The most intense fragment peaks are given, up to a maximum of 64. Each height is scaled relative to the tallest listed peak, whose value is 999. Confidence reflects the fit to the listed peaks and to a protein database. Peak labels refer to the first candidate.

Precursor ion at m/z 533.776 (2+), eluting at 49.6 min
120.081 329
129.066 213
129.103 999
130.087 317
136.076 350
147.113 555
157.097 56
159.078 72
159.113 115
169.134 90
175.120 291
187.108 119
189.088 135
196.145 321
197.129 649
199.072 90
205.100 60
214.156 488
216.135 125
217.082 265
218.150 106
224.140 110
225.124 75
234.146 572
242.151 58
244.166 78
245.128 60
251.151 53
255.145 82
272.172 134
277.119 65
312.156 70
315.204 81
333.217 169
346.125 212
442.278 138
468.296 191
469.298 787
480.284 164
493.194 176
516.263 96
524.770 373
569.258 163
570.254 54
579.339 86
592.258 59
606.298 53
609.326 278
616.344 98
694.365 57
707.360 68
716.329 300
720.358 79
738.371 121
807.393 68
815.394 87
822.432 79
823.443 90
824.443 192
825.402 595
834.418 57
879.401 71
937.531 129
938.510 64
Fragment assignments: 120.081 = imm(F), 129.103 = y1-H2O, 130.087 = y1-NH3, 147.113 = y1, 159.113 = internal-VS-CO, 187.108 = internal-VS, 189.088 = internal-SE-CO, 199.072 = internal-SE-H2O, 214.156 = a2, 216.135 = y2-H2O, 217.082 = internal-SE, 224.140 = b2-H2O, 225.124 = b2-NH3, 234.146 = y2, 242.151 = b2, 277.119 = internal-EF, 312.156 = b3-NH3, 315.204 = y3-H2O, 333.217 = y3, 346.125 = internal-SEE, 480.284 = y4, 493.194 = internal-SEEF, 524.770 = parent-H2O++, 569.258 = b5-H2O, 609.326 = y5, 716.329 = b6-H2O, 720.358 = y6-H2O, 738.371 = y6, 807.393 = y7-H2O, 815.394 = b7-H2O, 825.402 = y7
Sequence: QISEEFVSK (secure)
Modifications: none; Chemical formula: C47H75N11O17; Monoisotopic mass: 1065.5342 Da; Cleavages seen: 7 of 8; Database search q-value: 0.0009; From protein: UDP-glucose:glycoprotein glucosyltransferase (A0A8R2R505); Residues: 620-628; Species: Bombyx mori; Observed mass: 1065.537 Da; Residues the ladder does not order: Q1-I2

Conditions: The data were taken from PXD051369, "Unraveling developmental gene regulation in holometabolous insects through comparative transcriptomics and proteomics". The sample derives from Bombyx mori. The sample: material: whole animal; time: pupa, day 3 post-pupation; stage: pupa. Protease used: trypsin. The fragmentation method was HCD, and the measurements were made on Orbitrap Exploris 480.